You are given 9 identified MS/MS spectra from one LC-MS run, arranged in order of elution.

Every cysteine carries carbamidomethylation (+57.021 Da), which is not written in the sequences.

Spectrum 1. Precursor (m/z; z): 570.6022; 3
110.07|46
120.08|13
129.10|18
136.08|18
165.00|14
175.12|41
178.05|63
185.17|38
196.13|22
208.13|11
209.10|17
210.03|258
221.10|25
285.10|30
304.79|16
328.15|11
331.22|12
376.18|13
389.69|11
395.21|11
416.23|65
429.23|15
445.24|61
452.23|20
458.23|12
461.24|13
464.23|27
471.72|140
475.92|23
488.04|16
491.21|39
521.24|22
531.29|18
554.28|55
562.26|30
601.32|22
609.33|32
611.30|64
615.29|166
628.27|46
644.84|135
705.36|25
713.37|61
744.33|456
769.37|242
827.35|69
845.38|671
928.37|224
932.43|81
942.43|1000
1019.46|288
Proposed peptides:
  M(+15.99)HVVAHSYGTFMASR: secure, 99%
Chemical formula: C74H112N22O21S2
Peak identities:
* 175.12 = y1
* 464.23 = y4
* 611.30 = y5
* 769.37 = y7
* 932.43 = y8
* 1019.46 = y9
* 285.10 = b2
* 554.28 = b5
* 389.69 = b7(2+)
* 376.18 = y7-H2O(2+)
* 221.10 = b2-CH4SO
* 110.07 = immonium H
* 120.08 = immonium F
* 136.08 = immonium Y
Probable co-eluting peptide: VVPTEYYNR [z=2] - y3 452.23, y4 615.29, y5 744.33, y6 845.38, y7 942.43

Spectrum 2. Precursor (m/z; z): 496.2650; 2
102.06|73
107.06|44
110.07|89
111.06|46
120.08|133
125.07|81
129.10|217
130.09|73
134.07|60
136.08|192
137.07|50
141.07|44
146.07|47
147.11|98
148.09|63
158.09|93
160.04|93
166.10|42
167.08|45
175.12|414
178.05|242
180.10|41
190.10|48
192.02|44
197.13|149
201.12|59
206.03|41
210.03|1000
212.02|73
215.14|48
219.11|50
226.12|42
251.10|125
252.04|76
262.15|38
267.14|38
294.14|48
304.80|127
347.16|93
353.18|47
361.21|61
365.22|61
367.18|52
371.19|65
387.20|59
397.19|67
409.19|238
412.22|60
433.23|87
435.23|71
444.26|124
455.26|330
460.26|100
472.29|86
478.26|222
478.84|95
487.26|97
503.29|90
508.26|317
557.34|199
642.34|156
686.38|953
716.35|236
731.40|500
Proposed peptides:
  QLELVM(+15.99)SR: secure, 98%
Chemical formula: C41H74N12O14S
Peak identities:
* 175.12 = y1
* 262.15 = y2
* 409.19 = y3
* 508.26 = y4
* 371.19 = b3
* 158.09 = y1-NH3
* 444.26 = y4-CH4SO
* 557.34 = y5-CH4SO
* 367.18 = y6-NH3(2+)
* 353.18 = b3-H2O
* 487.26 = precursor-H2O(2+)
* 102.06 = immonium E

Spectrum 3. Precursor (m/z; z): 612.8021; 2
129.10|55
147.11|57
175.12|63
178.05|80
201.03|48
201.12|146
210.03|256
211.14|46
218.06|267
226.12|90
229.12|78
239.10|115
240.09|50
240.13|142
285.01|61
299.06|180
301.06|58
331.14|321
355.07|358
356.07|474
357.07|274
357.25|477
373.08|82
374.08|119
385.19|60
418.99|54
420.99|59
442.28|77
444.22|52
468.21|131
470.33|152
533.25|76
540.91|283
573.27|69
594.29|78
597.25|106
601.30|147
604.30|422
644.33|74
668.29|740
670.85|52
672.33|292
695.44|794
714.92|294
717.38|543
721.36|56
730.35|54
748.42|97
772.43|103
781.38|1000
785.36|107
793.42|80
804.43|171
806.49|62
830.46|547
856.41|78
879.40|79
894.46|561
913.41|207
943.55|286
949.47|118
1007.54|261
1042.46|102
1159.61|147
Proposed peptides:
  GCLLLAEM(+15.99)SSK: secure, 99%
Chemical formula: C50H89N13O18S2
Peak identities:
* 147.11 = y1
* 468.21 = y4
* 597.25 = y5
* 668.29 = y6
* 781.38 = y7
* 894.46 = y8
* 1007.54 = y9
* 218.06 = b2
* 331.14 = b3
* 444.22 = b4
* 129.10 = y1-H2O
* 533.25 = y5-CH4SO
* 604.30 = y6-CH4SO
* 717.38 = y7-CH4SO
* 830.46 = y8-CH4SO
* 943.55 = y9-CH4SO

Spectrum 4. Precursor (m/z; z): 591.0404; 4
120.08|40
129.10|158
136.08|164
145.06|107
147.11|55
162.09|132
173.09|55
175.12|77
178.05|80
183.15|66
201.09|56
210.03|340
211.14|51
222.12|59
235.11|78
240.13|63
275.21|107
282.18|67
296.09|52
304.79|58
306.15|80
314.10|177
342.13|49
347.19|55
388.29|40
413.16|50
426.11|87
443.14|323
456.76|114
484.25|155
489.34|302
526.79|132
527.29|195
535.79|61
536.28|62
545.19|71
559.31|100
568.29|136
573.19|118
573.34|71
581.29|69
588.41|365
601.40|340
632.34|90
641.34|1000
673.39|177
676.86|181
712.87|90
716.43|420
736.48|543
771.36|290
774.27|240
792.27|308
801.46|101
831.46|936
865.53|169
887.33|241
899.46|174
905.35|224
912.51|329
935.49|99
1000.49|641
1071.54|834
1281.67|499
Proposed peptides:
  AEETCLAYAAPLATKATDHAEK: probable, 90%
Chemical formula: C101H161N27O36S
Peak identities:
* 147.11 = y1
* 347.19 = y3
* 484.25 = y4
* 162.09 = y4(3+)
* 771.36 = y7
* 899.46 = y8
* 1000.49 = y9
* 1071.54 = y10
* 536.28 = y10(2+)
* 1281.67 = y12
* 641.34 = y12(2+)
* 676.86 = y13(2+)
* 201.09 = b2
* 129.10 = y1-H2O
* 632.34 = y12-H2O(2+)
* 413.16 = b4-H2O
* 573.19 = b5-H2O
* 173.09 = a2
* 240.13 = internal AAP
* 282.18 = internal APL
* 306.15 = internal AYA
* 136.08 = immonium Y

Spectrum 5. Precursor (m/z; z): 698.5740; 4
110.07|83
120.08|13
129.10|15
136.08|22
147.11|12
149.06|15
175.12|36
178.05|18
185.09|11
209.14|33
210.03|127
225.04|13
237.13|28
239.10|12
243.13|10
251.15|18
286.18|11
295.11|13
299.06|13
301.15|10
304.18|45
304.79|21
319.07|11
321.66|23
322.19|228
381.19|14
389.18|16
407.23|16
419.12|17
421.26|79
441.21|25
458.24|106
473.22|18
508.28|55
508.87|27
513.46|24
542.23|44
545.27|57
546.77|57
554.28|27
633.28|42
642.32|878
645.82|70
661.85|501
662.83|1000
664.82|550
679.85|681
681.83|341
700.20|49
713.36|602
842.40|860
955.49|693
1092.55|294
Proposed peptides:
  ALHVSPFM(+15.99)DM(+15.99)HNTWHLEAPSPGER: probable, 90%
Chemical formula: C122H179N35O37S2
Peak identities:
* 175.12 = y1
* 458.24 = y4
* 545.27 = y5
* 642.32 = y6
* 321.66 = y6(2+)
* 713.36 = y7
* 842.40 = y8
* 955.49 = y9
* 1092.55 = y10
* 546.77 = y10(2+)
* 322.19 = b3
* 421.26 = b4
* 508.28 = b5
* 441.21 = y4-NH3
* 681.83 = y12-NH3(2+)
* 304.18 = b3-H2O
* 185.09 = internal SP
* 209.14 = internal HV-CO
* 237.13 = internal HV
* 243.13 = internal LE
* 251.15 = internal LH
* 110.07 = immonium H
* 120.08 = immonium F

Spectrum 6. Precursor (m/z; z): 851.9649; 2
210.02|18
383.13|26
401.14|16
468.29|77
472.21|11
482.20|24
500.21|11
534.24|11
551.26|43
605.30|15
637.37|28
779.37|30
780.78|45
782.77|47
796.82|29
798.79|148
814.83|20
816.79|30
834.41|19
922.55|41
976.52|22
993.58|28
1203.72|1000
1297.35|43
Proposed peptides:
  GGGGGDVPLAAAAAAVPPVR: probable, 90%
Chemical formula: C74H123N23O23
Peak identities:
* 468.29 = y4
* 922.55 = y10
* 993.58 = y11
* 1203.72 = y13
* 401.14 = b6
* 500.21 = b7
* 383.13 = b6-H2O
* 482.20 = b7-H2O
* 834.41 = b11-H2O
* 472.21 = a7

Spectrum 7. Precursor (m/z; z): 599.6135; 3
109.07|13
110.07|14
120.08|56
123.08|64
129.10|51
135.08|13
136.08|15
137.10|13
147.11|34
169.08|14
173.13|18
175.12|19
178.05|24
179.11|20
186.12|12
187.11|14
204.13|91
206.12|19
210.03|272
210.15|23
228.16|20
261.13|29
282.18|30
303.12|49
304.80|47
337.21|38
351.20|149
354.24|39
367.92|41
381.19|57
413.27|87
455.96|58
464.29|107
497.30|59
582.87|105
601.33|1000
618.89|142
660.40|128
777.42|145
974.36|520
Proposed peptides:
  NSNHGSFDDVM(+15.99)LLFGK: probable, 90%
Chemical formula: C78H117N21O26S
Peak identities:
* 147.11 = y1
* 204.13 = y2
* 351.20 = y3
* 464.29 = y4
* 974.36 = b9
* 129.10 = y1-H2O
* 186.12 = y2-H2O
* 187.11 = y2-NH3
* 110.07 = immonium H
* 120.08 = immonium F

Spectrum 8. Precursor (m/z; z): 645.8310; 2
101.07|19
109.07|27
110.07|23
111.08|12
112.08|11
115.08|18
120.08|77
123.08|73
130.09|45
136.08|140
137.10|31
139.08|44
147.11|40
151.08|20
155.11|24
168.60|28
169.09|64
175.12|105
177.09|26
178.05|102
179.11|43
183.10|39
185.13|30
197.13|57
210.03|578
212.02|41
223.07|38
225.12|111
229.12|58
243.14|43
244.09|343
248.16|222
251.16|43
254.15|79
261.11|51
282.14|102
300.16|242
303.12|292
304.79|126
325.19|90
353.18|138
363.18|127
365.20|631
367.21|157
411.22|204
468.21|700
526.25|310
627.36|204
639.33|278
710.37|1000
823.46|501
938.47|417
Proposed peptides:
  (-17.03)-QLGADLAIDYTK: secure, 99%
Chemical formula: C58H91N13O20
Peak identities:
* 147.11 = y1
* 248.16 = y2
* 411.22 = y3
* 526.25 = y4
* 639.33 = y5
* 710.37 = y6
* 823.46 = y7
* 938.47 = y8
* 225.12 = b2
* 282.14 = b3
* 353.18 = b4
* 468.21 = b5
* 130.09 = y1-NH3
* 197.13 = a2
* 254.15 = a3
* 325.19 = a4
* 185.13 = internal LA
* 229.12 = internal DL
* 244.09 = internal GAD
* 300.16 = internal ADL
* 101.07 = immonium Q
* 136.08 = immonium Y

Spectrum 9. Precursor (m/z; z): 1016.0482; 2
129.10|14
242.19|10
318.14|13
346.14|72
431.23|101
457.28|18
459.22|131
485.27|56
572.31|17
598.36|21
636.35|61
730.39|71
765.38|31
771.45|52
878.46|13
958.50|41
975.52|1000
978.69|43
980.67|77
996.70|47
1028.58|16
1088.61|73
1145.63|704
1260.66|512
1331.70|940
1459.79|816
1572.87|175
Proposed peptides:
  (-17.03)-QYALIKADGIPIENYIAR: secure, 99%
Chemical formula: C94H147N23O27
Peak identities:
* 636.35 = y5
* 765.38 = y6
* 975.52 = y8
* 1088.61 = y9
* 1145.63 = y10
* 1260.66 = y11
* 1331.70 = y12
* 1459.79 = y13
* 730.39 = y13(2+)
* 1572.87 = y14
* 346.14 = b3
* 459.22 = b4
* 572.31 = b5
* 771.45 = b7
* 958.50 = y8-NH3
* 318.14 = a3
* 431.23 = a4
* 242.19 = internal IK

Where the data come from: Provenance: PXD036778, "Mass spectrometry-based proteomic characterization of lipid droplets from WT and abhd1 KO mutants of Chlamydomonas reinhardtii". The origin of the sample is Chlamydomonas reinhardtii. Sample details: material: isolated lipid droplets; treatment: nitrogen starvation; genotype: abhd1-2 knockout. The protein sample was treated with trypsin for digestion. The instrument was Q Exactive HF.